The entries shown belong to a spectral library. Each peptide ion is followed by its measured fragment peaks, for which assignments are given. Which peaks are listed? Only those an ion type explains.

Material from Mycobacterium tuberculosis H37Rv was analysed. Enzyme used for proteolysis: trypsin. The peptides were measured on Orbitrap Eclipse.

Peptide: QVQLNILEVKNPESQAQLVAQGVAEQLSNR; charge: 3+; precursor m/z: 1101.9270
175.120/69 y1+
200.140/179 a2+
228.134/126 b2+
338.183/128 b3-H2O+
339.168/240 b3-NH3+
341.219/103 internal VQL
356.195/168 b3+
376.195/149 y3+
452.253/105 b4-NH3+
469.279/107 b4+
489.276/67 y4+
566.296/121 b5-NH3+
617.336/195 y5+
641.293/102 internal PESQAQ
678.401/70 b6-H2O+
679.380/343 b6-NH3+
746.380/190 y6+
792.460/85 b7-NH3+
817.419/429 y7+
887.974/94 b16-NH3++
916.485/175 y8+
921.501/71 b8-NH3+
938.542/112 b8+
951.510/90 b17-H2O++
973.509/794 y9+
1008.544/93 b18-NH3++
1019.581/69 b9-H2O+
1084.538/131 y10-NH3+
1134.097/88 y21++
1172.604/999 y11+
1271.670/527 y12+
1279.726/75 b11+
1304.676/93 y24++
1384.748/236 y13+
Match confidence: 99%

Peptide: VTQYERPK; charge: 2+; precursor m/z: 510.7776
129.102/87 y1-H2O+
173.128/218 a2+
201.123/68 b2+
400.268/94 y3+
401.714/180 y6-H2O++
402.209/219 y6-NH3++
461.243/226 y7++
529.307/78 y4+
675.343/407 y5-NH3+
692.372/645 y5+
802.419/80 y6-H2O+
803.403/999 y6-NH3+
820.432/543 y6+
874.439/235 b7+
921.472/188 y7+
Match confidence: 99%

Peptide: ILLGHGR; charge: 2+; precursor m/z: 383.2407
110.071/299 H immonium
112.087/103 R-NH3 immonium
157.108/71 y1-H2O+
158.093/175 y1-NH3+
175.119/786 y1+
195.087/160 internal GH
199.180/624 a2+
213.614/119 y4++
227.175/164 b2+
232.141/102 y2+
270.156/128 y5++
296.185/72 b6++
308.175/98 internal LGH
352.173/97 y3-NH3+
365.194/84 internal LGHG
369.199/85 y3+
426.222/687 y4+
522.280/101 y5-NH3+
539.306/999 y5+
652.390/296 y6+
Match confidence: 99%

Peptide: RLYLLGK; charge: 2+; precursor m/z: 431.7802
129.102/805 y1-H2O+
130.086/556 y1-NH3+
147.113/712 y1+
187.108/231 y2-NH3+
204.134/733 y2+
317.220/612 y3+
518.348/521 a4+
546.342/999 b4+
631.432/722 a5+
659.427/438 b5+
716.441/358 b6+
Match confidence: 98%

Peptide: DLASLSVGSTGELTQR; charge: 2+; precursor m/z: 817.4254
175.119/318 y1+
201.124/361 a2+
229.119/187 b2+
300.159/109 b3+
369.180/225 b4-H2O+
387.194/124 b4+
804.434/111 y7+
891.458/230 y8+
948.482/999 y9+
1047.554/392 y10+
1134.584/752 y11+
1247.661/128 y12+
1334.710/138 y13+
Match confidence: 99%